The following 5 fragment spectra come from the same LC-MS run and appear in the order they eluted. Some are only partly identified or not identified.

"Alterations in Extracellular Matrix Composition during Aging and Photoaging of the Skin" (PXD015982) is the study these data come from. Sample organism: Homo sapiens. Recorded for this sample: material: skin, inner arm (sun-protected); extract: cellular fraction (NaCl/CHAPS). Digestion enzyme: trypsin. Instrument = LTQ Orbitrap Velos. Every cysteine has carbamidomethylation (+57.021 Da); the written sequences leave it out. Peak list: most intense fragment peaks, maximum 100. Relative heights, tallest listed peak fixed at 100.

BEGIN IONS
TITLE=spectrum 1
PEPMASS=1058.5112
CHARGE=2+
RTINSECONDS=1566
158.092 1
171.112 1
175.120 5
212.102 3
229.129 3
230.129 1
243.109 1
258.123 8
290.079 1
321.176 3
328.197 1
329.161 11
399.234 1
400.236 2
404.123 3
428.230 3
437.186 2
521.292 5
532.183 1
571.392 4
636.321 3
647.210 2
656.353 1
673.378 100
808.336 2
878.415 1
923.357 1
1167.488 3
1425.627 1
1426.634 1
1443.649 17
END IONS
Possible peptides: none found
Precursor neutral mass: 2115.008 Da

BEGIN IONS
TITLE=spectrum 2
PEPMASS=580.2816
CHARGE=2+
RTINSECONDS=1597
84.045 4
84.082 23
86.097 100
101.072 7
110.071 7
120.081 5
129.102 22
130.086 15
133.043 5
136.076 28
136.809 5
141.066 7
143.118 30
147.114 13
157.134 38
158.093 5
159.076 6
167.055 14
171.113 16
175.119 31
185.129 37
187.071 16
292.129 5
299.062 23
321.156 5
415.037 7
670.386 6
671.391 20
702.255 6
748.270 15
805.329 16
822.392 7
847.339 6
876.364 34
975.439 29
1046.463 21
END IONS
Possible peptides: unassigned
Precursor neutral mass: 1158.549 Da

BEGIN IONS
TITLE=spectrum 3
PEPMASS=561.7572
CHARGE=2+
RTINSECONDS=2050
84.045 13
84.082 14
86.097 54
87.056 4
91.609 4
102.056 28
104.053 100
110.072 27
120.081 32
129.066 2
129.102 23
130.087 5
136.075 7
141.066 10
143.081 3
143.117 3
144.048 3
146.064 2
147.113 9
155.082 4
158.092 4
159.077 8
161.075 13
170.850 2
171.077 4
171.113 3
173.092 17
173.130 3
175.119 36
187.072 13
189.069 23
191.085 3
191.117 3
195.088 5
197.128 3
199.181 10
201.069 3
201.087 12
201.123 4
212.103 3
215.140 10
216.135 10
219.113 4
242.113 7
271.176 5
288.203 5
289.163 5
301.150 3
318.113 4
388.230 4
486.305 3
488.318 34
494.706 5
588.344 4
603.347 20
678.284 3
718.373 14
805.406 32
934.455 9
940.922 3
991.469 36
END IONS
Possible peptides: {"MGESDDSILR": "99%"}
PTMs: none | Chemical formula: C44H75N13O19S | Precursor neutral mass: 1121.500 Da
Peak assignments: 175.119 -> y1; 288.203 -> y2; 488.318 -> y4; 603.347 -> y5; 718.373 -> y6; 805.406 -> y7; 934.455 -> y8; 991.469 -> y9; 189.069 -> b2; 318.113 -> b3; 158.092 -> y1-NH3; 271.176 -> y2-NH3; 161.075 -> a2; 159.077 -> internal GE-CO; 173.130 -> internal SI-CO; 187.072 -> internal GE; 201.123 -> internal SI; 84.045 -> E-H2O immonium; 86.097 -> L/I immonium; 102.056 -> E immonium; 104.053 -> M immonium

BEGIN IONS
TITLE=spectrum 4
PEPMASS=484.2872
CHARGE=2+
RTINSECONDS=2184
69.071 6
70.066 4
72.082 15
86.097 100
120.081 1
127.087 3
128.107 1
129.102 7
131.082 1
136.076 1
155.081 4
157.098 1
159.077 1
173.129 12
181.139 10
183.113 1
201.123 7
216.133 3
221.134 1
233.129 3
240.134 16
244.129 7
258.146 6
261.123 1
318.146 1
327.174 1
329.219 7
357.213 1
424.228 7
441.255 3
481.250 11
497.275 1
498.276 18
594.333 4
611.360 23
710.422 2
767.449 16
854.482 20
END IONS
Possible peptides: {"LSPAQPARK": "35%", "something unlisted": "65%"}
Precursor neutral mass: 966.560 Da
Peak assignments: 767.449 -> y7; 854.482 -> y8; 201.123 -> b2; 497.275 -> b5; 594.333 -> b6; 129.102 -> y1-H2O; 183.113 -> b2-H2O; 173.129 -> a2; 70.066 -> P immonium; 86.097 -> L/I immonium

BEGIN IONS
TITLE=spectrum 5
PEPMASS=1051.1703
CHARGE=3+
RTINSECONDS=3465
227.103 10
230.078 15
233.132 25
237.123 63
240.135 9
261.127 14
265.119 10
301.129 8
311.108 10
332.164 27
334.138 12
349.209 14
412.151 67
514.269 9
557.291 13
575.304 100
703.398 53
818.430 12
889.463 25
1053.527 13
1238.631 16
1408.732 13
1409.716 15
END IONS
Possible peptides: {"TYM[Oxidation]LAFDVNDEKNWGLSVYADKPETTK": "90%"}
PTMs: oxidation on M3 | Chemical formula: C141H211N33O47S | Precursor neutral mass: 3150.489 Da
Peak assignments: 349.209 -> y3; 575.304 -> y5; 703.398 -> y6; 818.430 -> y7; 889.463 -> y8; 1238.631 -> y11; 1408.732 -> y13; 265.119 -> b2; 412.151 -> b3; 557.291 -> y5-H2O; 237.123 -> a2; 227.103 -> internal PE; 230.078 -> internal ND; 233.132 -> internal M[Oxidation]L-CO; 261.127 -> internal M[Oxidation]L; 301.129 -> internal NW; 311.108 -> internal YM[Oxidation]; 332.164 -> internal M[Oxidation]LA; 334.138 -> internal AFD